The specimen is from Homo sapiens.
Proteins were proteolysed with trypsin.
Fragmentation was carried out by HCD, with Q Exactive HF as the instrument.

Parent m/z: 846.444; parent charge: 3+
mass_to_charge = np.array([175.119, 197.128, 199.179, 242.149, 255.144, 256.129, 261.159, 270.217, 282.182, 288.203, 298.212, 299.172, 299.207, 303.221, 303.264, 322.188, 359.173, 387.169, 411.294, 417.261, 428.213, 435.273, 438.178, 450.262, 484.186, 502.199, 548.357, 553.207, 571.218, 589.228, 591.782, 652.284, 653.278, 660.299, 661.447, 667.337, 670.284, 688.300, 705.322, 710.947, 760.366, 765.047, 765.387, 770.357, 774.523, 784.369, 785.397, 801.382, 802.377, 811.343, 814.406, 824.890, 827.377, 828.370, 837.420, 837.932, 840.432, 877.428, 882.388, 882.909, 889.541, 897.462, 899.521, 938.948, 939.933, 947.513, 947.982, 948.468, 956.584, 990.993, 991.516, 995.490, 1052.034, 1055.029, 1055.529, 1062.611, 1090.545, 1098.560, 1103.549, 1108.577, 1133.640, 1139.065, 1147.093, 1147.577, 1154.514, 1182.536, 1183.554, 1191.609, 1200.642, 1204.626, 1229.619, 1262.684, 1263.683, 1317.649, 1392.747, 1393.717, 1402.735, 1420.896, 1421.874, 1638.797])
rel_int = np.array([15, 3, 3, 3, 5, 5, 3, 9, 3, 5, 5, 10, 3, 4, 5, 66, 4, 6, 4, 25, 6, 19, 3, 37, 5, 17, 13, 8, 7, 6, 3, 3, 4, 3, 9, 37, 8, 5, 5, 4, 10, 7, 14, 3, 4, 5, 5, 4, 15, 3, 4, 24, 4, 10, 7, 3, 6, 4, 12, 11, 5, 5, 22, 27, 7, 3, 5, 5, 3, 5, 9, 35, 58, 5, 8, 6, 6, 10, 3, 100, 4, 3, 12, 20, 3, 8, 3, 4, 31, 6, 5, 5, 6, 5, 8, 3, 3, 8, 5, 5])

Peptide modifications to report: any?
Yes, the peptide carries propionylation on K2.

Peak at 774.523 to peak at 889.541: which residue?
Gap 115.018: aspartate (D), residue mass 115.027.

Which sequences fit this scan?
{"HK[Propionyl]IIILDEADSMTDGAQQALRR": "probable"}

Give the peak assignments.
175.119 y1, 899.521 y8, 450.262 y8++, 667.337 y12++, 760.366 y14++, 824.890 y15++, 938.948 y17++, 995.490 y18++, 1052.034 y19++, 1108.577 y20++, 1200.642 y21++, 322.188 b2, 435.273 b3, 548.357 b4, 661.447 b5, 774.523 b6, 889.541 b7, 1638.797 b14, 947.982 b17++, 1098.560 y10-NH3, 1229.619 y11-NH3, 1191.609 y21-H2O++, 417.261 b3-H2O, 840.432 prec-H2O+++, 270.217 internal K[Propionyl]I-CO, 298.212 internal K[Propionyl]I, 411.294 internal K[Propionyl]II